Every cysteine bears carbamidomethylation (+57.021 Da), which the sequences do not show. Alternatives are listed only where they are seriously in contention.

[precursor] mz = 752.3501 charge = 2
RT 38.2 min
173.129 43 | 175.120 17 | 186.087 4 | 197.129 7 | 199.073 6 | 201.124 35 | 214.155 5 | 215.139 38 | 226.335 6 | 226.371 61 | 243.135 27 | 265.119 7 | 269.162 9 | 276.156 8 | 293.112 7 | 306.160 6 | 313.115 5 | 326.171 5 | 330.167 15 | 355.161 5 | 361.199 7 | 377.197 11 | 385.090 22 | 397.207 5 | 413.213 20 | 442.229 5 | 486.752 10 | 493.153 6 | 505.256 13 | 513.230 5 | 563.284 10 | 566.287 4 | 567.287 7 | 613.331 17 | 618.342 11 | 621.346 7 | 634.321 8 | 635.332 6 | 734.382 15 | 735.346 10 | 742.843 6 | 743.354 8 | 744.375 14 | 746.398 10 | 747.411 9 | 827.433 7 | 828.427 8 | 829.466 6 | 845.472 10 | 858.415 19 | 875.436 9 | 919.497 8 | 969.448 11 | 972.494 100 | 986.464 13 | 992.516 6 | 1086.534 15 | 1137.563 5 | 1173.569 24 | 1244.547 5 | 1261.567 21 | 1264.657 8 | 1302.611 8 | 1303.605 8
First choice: LESGMQNMSIHTK[+27.9949], probability 50% or LESGMQNMSIHT[+27.9949]K, probability 40%
Localization is not certain.
Protein: Keratin, type II cytoskeletal 8 (KRT8, P05787) | Location: 402-414 | Measured neutral mass: 1502.686 Da
Peak identities (first sequence):
m/z 215.139: a2
m/z 243.135: b2
m/z 276.156: y2
m/z 330.167: b3
m/z 413.213: y3
m/z 613.331: y5
m/z 744.375: y6
m/z 858.415: y7
m/z 969.448: y8-NH3
m/z 1244.547: y11-NH3
m/z 1261.567: y11

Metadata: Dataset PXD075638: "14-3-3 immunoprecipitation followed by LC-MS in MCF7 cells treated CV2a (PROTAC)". Taxonomy: Homo sapiens. Conditions of this sample: strain: MCF7; material: cells; extract: pan-14-3-3 immunoprecipitation. Digestion was done with trypsin. Fragmentation: HCD; instrument: Orbitrap Exploris 480.